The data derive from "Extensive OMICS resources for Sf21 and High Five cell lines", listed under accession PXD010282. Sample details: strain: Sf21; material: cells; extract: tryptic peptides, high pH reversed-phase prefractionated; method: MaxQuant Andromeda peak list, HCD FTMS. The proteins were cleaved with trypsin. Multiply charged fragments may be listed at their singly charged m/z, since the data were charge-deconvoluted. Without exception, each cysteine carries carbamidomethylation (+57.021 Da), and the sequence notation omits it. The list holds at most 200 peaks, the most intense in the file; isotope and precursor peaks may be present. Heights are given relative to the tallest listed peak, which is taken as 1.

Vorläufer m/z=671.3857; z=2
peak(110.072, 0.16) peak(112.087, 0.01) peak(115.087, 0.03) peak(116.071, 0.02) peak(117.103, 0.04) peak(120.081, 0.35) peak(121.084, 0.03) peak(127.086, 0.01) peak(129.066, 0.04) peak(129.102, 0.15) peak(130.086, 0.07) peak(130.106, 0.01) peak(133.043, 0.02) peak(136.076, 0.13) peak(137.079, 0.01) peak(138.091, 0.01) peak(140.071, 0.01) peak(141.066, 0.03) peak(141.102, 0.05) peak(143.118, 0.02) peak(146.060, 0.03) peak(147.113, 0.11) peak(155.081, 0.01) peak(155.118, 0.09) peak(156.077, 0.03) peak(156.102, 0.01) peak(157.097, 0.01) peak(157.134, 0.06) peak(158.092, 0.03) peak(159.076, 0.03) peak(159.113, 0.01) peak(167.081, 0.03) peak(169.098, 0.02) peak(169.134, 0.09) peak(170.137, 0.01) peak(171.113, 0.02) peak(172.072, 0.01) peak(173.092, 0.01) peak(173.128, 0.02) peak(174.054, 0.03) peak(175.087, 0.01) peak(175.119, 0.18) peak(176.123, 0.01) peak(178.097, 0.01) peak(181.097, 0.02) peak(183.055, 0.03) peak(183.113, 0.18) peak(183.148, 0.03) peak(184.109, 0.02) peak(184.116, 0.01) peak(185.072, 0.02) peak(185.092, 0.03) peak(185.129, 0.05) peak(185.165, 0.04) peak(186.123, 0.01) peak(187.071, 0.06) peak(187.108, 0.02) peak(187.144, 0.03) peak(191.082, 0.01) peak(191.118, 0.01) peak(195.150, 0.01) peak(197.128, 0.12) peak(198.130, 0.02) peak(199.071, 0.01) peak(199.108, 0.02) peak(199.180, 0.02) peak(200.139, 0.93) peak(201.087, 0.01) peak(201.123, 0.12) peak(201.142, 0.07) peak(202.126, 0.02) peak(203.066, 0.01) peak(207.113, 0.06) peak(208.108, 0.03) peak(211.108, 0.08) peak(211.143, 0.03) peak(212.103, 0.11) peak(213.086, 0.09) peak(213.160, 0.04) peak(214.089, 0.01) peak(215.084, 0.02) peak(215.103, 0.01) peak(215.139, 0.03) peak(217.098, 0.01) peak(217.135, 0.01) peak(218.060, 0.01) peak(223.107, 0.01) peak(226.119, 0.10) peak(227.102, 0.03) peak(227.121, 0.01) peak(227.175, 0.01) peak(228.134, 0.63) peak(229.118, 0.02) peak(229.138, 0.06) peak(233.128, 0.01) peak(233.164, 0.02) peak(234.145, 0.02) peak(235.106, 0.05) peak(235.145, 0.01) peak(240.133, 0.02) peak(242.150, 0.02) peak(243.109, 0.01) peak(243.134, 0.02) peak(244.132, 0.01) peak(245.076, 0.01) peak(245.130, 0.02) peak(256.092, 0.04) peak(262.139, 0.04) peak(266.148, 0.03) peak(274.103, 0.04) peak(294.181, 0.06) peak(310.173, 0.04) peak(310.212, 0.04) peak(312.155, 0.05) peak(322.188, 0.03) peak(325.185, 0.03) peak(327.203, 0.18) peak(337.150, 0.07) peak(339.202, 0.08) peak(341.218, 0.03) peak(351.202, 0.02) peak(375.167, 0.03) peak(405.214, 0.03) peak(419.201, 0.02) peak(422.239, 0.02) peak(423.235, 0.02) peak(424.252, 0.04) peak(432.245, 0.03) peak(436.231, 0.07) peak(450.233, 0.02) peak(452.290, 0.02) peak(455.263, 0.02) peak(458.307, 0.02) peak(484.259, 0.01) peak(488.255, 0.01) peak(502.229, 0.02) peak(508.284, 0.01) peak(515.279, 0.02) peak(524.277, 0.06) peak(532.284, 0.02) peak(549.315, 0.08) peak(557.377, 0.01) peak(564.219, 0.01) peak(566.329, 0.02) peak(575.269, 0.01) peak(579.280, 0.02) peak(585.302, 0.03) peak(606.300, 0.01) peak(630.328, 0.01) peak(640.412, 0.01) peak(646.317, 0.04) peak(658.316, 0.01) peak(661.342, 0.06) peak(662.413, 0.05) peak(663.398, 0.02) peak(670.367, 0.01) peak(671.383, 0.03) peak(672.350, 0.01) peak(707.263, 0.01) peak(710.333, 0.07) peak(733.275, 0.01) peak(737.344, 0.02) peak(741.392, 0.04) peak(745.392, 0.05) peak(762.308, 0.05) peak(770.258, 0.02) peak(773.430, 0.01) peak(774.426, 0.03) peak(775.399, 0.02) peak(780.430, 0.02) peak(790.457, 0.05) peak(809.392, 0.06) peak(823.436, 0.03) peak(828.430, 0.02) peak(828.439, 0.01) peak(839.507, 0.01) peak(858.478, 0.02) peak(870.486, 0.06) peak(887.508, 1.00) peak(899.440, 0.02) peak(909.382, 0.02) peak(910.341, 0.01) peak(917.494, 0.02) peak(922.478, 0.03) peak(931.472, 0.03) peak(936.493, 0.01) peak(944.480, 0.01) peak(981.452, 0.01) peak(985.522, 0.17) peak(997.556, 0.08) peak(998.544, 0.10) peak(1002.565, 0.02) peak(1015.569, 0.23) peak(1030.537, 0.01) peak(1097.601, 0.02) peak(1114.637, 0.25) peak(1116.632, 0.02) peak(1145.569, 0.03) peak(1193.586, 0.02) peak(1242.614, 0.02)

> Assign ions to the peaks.
y1 +R 175.119
y2 +F 322.188
y3 +N 436.231
y4 +L 549.315
y6 +QL 790.457
y7 +P 887.508
y8 +Q 1015.569
y8²⁺ 508.284
y9 +V 1114.637
b2 +NI 228.134
b3 +V 327.203
b4 +Q 455.263
y1-NH3 158.092
y3-NH3 419.201
y4-NH3 532.284
y6-NH3 773.430
y7-NH3 870.486
y8-NH3 998.544
y9-NH3 1097.601
b2-NH3 211.108
b3-NH3 310.173
b9-H2O 1002.565
a2 200.139
precursor²⁺ 671.383
internal IV-CO 185.165
internal LL-CO 199.180
internal IV 213.160
internal QP 226.119
internal LL 227.175
internal QL 242.150
internal VQP 325.185
internal PQL 339.202
internal IVQ 341.218
internal PQLL 452.290
internal PQLLN 566.329
imm R-NH3 112.087
imm F 120.081
imm F iso1 121.084
y1 iso1 176.123
a2 iso1 201.142
internal QP iso1 227.121
b2 iso1 229.138

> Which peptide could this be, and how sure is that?
  NIVQPQLLNFR (99%)

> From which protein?
Phosphatidate cytidylyltransferase, mitochondrial (SFRICE_004177, A0A2H1WXJ5, Spodoptera frugiperda), residues 211 to 221 (other genes whose proteins hold it: 1).

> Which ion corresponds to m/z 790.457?
m/z 790.457 is due to y6, that is, the last 6 residues (QLLNFR), charge 1+.

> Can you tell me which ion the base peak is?
m/z 887.508 is y7: the last 7 residues (PQLLNFR), charge 1+.